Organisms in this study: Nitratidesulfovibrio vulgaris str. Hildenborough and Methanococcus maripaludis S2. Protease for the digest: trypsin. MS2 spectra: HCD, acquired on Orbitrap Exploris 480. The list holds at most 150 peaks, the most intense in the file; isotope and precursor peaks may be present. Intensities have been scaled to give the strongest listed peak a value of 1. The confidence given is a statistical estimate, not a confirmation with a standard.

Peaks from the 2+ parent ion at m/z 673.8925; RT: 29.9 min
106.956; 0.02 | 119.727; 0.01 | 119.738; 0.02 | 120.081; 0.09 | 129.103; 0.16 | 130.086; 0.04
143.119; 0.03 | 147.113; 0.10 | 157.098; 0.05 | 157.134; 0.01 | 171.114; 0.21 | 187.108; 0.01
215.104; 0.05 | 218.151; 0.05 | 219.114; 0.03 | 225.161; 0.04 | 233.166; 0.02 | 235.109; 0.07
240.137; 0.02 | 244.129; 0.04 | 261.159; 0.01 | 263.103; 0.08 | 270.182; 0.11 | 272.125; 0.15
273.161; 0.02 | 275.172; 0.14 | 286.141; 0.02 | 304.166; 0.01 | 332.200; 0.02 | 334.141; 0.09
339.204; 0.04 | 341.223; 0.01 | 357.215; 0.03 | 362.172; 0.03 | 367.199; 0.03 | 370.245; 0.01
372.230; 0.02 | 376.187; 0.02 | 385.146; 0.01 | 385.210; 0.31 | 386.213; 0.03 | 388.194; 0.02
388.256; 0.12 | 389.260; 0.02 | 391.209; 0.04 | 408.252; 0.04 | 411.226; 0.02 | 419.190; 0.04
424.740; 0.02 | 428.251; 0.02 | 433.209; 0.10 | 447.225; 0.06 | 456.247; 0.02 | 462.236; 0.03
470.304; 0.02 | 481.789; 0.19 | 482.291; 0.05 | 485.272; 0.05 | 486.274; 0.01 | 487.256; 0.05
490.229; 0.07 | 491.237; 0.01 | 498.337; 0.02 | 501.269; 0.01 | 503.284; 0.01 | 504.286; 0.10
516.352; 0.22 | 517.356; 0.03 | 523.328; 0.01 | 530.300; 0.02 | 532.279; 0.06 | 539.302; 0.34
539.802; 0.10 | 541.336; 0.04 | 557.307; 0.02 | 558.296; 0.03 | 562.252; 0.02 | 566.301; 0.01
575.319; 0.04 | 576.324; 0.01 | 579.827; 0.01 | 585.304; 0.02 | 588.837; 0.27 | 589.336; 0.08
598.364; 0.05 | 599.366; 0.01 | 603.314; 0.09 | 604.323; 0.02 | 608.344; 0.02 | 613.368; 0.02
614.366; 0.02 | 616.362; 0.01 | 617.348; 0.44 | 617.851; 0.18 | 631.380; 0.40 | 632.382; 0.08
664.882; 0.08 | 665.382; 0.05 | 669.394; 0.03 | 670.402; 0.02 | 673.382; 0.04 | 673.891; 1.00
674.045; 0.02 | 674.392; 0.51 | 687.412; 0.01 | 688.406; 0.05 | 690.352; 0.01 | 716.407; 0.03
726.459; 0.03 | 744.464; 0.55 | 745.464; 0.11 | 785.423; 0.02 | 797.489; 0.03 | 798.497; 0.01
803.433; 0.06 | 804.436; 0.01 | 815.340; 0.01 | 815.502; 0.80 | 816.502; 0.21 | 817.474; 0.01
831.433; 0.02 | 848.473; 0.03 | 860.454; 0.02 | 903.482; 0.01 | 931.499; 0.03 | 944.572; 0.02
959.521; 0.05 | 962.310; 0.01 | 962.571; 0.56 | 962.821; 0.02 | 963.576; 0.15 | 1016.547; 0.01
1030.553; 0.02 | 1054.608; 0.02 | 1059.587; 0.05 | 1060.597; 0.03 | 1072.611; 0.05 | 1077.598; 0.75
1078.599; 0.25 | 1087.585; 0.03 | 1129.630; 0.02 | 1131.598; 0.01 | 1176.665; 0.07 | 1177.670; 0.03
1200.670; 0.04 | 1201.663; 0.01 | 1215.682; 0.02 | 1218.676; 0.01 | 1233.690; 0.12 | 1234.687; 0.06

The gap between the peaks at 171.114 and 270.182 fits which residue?
Gap 99.068: valine (V), residue mass 99.068.

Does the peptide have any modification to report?
Modifications to report: none.

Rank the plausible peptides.
* LGVDFAIDKLGAK (secure)

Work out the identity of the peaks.
120.081 -> imm. F; 129.103 -> y1-H2O; 130.086 -> y1-NH3; 143.119 -> a2; 147.113 -> y1; 157.098 -> internal GV; 171.114 -> b2; 187.108 -> internal VD-CO; 215.104 -> internal VD; 218.151 -> y2; 219.114 -> internal FA; 235.109 -> internal DF-CO; 244.129 -> internal DK; 263.103 -> internal DF; 270.182 -> b3; 272.125 -> internal GVD; 275.172 -> y3; 332.200 -> internal FAI; 334.141 -> internal DFA; 357.215 -> a4; 362.172 -> internal VDF; 367.199 -> b4-H2O; 370.245 -> y4-H2O; 385.210 -> b4; 386.213 -> b4 iso1; 388.256 -> y4; 389.260 -> y4 iso1; 408.252 -> y8^2; 428.251 -> internal AIDK; 433.209 -> internal VDFA; 447.225 -> internal DFAI; 481.789 -> y9^2; 482.291 -> y9^2 iso1; 504.286 -> a5; 516.352 -> y5; 517.356 -> y5 iso1; 530.300 -> y10-H2O^2; 532.279 -> b5; 539.302 -> y10^2; 539.802 -> y10^2 iso1; 575.319 -> a6; 576.324 -> a6 iso1; 579.827 -> y11-H2O^2; 585.304 -> b6-H2O; 588.837 -> y11^2; 589.336 -> y11^2 iso1; 603.314 -> b6; 608.344 -> y12-H2O^2; 613.368 -> y6-H2O; 617.348 -> y12^2; 617.851 -> y12^2 iso1; 631.380 -> y6; 632.382 -> y6 iso1; 664.882 -> p-H2O^2; 665.382 -> p-H2O^2 iso1; 673.891 -> p^2; 674.392 -> p^2 iso1; 688.406 -> a7; 716.407 -> b7; 726.459 -> y7-H2O; 744.464 -> y7; 745.464 -> y7 iso1; 797.489 -> y8-H2O; 798.497 -> y8-H2O iso1; 803.433 -> a8; 804.436 -> a8 iso1; 815.502 -> y8; 816.502 -> y8 iso1; 831.433 -> b8; 959.521 -> b9; 962.571 -> y9; 963.576 -> y9 iso1; 1059.587 -> y10-H2O; 1060.597 -> y10-H2O iso1; 1072.611 -> b10; 1077.598 -> y10; 1078.599 -> y10 iso1; 1129.630 -> b11; 1176.665 -> y11; 1177.670 -> y11 iso1; 1200.670 -> b12; 1201.663 -> b12 iso1; 1215.682 -> y12-H2O; 1233.690 -> y12; 1234.687 -> y12 iso1

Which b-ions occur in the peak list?
b2, b3, b4, b5, b6, b7, b8, b9, b10, b11 and b12.